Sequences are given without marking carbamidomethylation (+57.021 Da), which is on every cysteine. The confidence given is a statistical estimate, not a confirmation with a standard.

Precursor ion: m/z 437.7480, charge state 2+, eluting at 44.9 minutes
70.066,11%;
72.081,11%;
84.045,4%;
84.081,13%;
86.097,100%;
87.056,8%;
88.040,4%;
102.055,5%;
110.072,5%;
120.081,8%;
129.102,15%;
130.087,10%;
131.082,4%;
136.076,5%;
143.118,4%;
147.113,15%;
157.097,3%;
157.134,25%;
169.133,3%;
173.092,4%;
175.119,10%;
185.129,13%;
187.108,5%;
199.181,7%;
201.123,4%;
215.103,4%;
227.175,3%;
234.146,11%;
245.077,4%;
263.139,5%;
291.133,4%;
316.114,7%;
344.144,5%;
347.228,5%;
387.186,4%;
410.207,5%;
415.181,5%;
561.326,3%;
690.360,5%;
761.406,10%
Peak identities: y1+ at 147.113, y2+ at 234.146, y3+ at 347.228, y5+ at 561.326, y6+ at 690.360, y7+ at 761.406, b2+ at 185.129, y1-H2O+ at 129.102, y1-NH3+ at 130.087, a2+ at 157.134, internal DV-CO at 187.108, internal IS at 201.123, internal DV at 215.103, internal ED at 245.077, internal AED at 316.114, internal EDV at 344.144, internal AEDV at 415.181, imm V at 72.081, imm E-H2O at 84.045, imm K-NH3 at 84.081, imm L/I at 86.097, imm D at 88.040, imm E at 102.055
Candidate sequences:
* IAEDVISK, 99%
Modified residues: none
Elemental formula: C38H67N9O14
Monoisotopic mass: 873.4807 Da
Precursor error: +0.8 ppm
Explained intensity: 75%
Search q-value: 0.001
Taxon: Caenorhabditis elegans
Precursor neutral mass: 873.481 Da
Residues whose order the peaks leave open: D4-V5

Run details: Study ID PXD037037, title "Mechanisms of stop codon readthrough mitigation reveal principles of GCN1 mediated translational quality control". The study's record names Caenorhabditis elegans and Homo sapiens. The digestion used trypsin. MS/MS on Q Exactive HF, fragmentation by HCD.